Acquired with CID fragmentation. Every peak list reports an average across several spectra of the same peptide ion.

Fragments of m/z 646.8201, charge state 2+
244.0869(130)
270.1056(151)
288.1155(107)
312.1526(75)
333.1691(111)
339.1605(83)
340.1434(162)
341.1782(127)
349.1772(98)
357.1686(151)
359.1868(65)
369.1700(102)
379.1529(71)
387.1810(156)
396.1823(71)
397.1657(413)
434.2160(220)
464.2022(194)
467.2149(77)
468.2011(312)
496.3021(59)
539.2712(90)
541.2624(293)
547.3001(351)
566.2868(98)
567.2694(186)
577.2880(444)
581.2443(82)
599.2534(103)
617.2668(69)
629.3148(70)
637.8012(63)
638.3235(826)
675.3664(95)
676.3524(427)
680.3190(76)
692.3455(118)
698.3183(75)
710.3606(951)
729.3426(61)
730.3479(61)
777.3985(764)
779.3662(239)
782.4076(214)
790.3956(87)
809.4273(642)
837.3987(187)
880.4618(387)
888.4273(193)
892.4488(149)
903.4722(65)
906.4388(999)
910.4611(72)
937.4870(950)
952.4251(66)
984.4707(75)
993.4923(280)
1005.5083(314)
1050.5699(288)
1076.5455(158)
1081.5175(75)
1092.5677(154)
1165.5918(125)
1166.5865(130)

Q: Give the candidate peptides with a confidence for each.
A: ESAVETVLDSSR, 99%

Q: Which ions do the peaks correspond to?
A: 270.1056 = b3-H2O, 288.1155 = b3, 349.1772 = y3, 359.1868 = a4, 369.1700 = b4-H2O, 387.1810 = b4, 464.2022 = y4, 577.2880 = y5, 599.2534 = b6-H2O, 617.2668 = b6, 637.8012 = precursor-H2O++, 676.3524 = y6, 698.3183 = b7-H2O, 777.3985 = y7, 888.4273 = y8-H2O, 906.4388 = y8, 1005.5083 = y9, 1076.5455 = y10

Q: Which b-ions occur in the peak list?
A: b3, b4 and b6.

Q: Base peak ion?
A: m/z: 906.4388 | Ion: y8 | Description: the last 8 residues (ETVLDSSR), charge 1+

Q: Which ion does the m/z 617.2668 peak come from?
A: The ion at m/z 617.2668 is b6, corresponding to the first 6 residues (ESAVET), charge 1+.